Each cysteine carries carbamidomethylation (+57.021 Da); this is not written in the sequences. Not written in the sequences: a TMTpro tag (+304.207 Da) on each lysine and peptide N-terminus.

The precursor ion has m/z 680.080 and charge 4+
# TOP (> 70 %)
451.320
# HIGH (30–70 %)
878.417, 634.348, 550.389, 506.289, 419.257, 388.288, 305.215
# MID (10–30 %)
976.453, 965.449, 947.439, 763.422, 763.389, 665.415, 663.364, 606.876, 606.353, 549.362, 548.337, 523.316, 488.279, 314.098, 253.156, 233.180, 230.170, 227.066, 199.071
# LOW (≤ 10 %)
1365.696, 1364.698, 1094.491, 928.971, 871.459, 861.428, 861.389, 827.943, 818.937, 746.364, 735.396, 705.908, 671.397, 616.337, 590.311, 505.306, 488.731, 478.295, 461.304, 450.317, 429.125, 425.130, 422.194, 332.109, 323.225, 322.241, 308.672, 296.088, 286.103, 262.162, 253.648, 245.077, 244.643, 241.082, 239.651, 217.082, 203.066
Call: NSQEDSEDS(ph)EDKDVK, 0.99
Modified residues: phosphorylation on S9
Formula: C90[13C]21H181N22[15N]6O47P
Monoisotopic mass: 2716.2898 Da
Backbone bonds with an ion: 13 of 14
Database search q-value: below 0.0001
Protein match: Nuclear ubiquitous casein and cyclin-dependent kinase substrate 1 (NUCKS1, Q9H1E3)
Taxon: Homo sapiens
Residues the ladder does not order: D8-S9
Peaks accounted for: 451.320: y1, 550.389: y2, 665.415: y3, 549.362: y4(2+), 606.876: y5(2+), 671.397: y6(2+), 419.257: b1, 506.289: b2, 634.348: b3, 763.389: b4, 878.417: b5, 965.449: b6, 1094.491: b7, 705.908: y7-H3PO4(2+), 763.422: y8-H3PO4(2+), 827.943: y9-H3PO4(2+), 871.459: y10-H3PO4(2+), 928.971: y11-H3PO4(2+), 488.279: b2-H2O, 616.337: b3-H2O, 746.364: b4-NH3, 861.389: b5-NH3, 947.439: b6-H2O, 478.295: a2, 606.353: a3, 735.396: a4, 199.071: internal SE-H2O, 203.066: internal DS, 217.082: internal SE, 227.066: internal ED-H2O, 245.077: internal ED, 314.098: internal EDS-H2O, 332.109: internal EDS, 548.337: internal DK, 663.364: internal DKD, 305.215: tag ion

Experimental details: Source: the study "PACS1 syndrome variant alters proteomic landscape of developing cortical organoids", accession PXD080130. This one is from Homo sapiens. Conditions of this sample: material: cortical organoids. enzyme=trypsin. Recorded with HCD fragmentation (instrument: Orbitrap Fusion Lumos).